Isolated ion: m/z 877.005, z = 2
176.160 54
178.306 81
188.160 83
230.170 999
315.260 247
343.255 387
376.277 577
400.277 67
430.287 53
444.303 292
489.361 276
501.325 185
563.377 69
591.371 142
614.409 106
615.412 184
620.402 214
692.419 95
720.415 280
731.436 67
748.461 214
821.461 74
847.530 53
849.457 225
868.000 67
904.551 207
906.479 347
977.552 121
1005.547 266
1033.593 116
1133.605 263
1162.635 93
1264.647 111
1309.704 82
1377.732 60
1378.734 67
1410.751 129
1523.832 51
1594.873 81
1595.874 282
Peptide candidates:
#1 (tmt)-LTFEEGVQMLK(tmt): almost certain
Modifications: a TMT 6/10/11-plex tag on the N-terminus and a TMT 6/10/11-plex tag on K11
Cleavages seen: 10 of 10
Measured neutral mass: 1751.995 Da
Fragment matches:
mz,ion
376.277,y1 +K(tmt)
489.361,y2 +L
620.402,y3 +M
748.461,y4 +Q
847.530,y5 +V
904.551,y6 +G
1033.593,y7 +E
1162.635,y8 +E
1309.704,y9 +F
1410.751,y10 +T
343.255,b1 +(tmt)-L
444.303,b2 +T
591.371,b3 +F
720.415,b4 +E
849.457,b5 +E
906.479,b6 +G
1005.547,b7 +V
1133.605,b8 +Q
1264.647,b9 +M
1377.732,b10 +L
731.436,y4-17
315.260,a1
563.377,a3
692.419,a4
821.461,a5
977.552,a7
868.000,precursor-18^2+
230.170,cleaved tag
1378.734,b10 13C

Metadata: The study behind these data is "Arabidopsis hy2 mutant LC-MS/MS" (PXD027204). The biological source of the sample is Arabidopsis thaliana. Sample details: strain: Col-4; material: seedlings; genotype: wild type; medium: half-strength Murashige and Skoog, 1% sucrose, agar; fraction: 5. Proteins were cut into peptides with trypsin. Recorded with HCD fragmentation (instrument: Orbitrap Fusion Lumos).